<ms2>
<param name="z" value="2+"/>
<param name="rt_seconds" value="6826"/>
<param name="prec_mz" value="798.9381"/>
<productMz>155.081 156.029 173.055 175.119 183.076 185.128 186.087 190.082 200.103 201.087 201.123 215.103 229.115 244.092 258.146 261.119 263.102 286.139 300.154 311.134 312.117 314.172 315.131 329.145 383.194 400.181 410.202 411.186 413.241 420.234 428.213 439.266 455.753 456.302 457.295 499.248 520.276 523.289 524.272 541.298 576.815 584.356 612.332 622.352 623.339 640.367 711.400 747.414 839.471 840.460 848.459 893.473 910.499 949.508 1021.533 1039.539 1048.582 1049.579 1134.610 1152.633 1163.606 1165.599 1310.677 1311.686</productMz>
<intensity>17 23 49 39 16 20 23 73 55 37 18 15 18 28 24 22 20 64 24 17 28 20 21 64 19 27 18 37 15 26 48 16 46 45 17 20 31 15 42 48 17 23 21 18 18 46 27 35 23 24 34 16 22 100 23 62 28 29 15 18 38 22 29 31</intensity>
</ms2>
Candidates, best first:
1. QAEVIVAQAELIAANG (confidence 90%)
Mods: none; Chemical formula: C69H117N19O24; Bond coverage: 11 of 15; Protein: L-malyl-CoA/beta-methylmalyl-CoA lyase (mclA, Q5LMF5); Location: 305-320; Taxon: Ruegeria pomeroyi; Observed mass: 1595.862 Da
Annotation:
- y2-NH3, 173.055
- b2-NH3, 183.076
- int(IA), 185.128
- int(AN), 186.087
- y2, 190.082
- b2, 200.103
- int(AE), 201.087
- y3-NH3, 244.092
- y3, 261.119
- int(AEV), 300.154
- b3-H2O, 311.134
- b3-NH3, 312.117
- int(AEL), 314.172
- y4-NH3, 315.131
- b3, 329.145
- int(AQAE), 400.181
- b4-H2O, 410.202
- b4-NH3, 411.186
- int(AEVI), 413.241
- b4, 428.213
- b5-H2O, 523.289
- b5-NH3, 524.272
- b5, 541.298
- b6-H2O, 622.352
- b6-NH3, 623.339
- b6, 640.367
- b7, 711.400
- b9-NH3, 893.473
- b9, 910.499
- b10-H2O, 1021.533
- b10, 1039.539
- b11-H2O, 1134.610
- b11, 1152.633
Probable second peptide in the scan: DGIFDVTTYQPLAR (2+), giving y1 175.119, b3 286.139, y6 747.414, y7 848.459, y8 949.508, y9 1048.582, y10 1163.606, y11 1310.677

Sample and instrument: The study covers Alteromonas macleodii and Ruegeria pomeroyi DSS-3. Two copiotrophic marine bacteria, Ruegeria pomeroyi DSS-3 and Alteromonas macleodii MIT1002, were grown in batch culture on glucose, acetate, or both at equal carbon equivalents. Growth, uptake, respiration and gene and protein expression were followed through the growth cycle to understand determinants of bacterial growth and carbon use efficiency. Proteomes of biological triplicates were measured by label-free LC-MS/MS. Conditions of this sample: strain: DSS-3; material: cells; medium: acetate. Enzymatic digestion was performed using trypsin. Mass spectrometer: Orbitrap Fusion.